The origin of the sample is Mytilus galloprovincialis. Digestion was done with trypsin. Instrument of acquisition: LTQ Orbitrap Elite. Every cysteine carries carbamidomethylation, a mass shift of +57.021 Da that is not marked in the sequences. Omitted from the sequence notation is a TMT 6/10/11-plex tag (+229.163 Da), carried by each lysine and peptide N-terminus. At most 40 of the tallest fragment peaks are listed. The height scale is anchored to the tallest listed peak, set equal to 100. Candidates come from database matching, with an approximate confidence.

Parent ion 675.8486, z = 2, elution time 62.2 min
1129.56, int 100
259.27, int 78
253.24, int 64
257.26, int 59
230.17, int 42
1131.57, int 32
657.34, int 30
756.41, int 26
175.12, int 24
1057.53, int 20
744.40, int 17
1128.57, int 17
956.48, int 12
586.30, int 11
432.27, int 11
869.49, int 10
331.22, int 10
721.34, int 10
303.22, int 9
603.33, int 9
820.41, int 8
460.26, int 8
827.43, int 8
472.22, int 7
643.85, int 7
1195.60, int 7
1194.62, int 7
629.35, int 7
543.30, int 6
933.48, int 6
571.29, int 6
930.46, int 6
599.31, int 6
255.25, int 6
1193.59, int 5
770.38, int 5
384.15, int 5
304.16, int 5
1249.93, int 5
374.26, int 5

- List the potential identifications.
  * TEM(ox)NVLNER (secure, 99%)

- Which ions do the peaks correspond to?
  y1	175.12
whole tag	230.17
a1	303.22
y2	304.16
b1	331.22
a2	432.27
b2	460.26
b3-CH4SO	543.30
parent-CH4SO^2	643.85
b4-CH4SO	657.34
b4	721.34
y6	744.40
b5-CH4SO	756.41
b5	820.41
y7-CH4SO	827.43
b6-CH4SO	869.49
b6	933.48
y8-CH4SO	956.48

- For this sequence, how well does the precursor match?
  The theoretical value, m/z 675.8479, yields a relative error of +1.1 ppm.

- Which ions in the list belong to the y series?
  y1, y2 and y6.

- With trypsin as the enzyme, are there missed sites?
  There are none.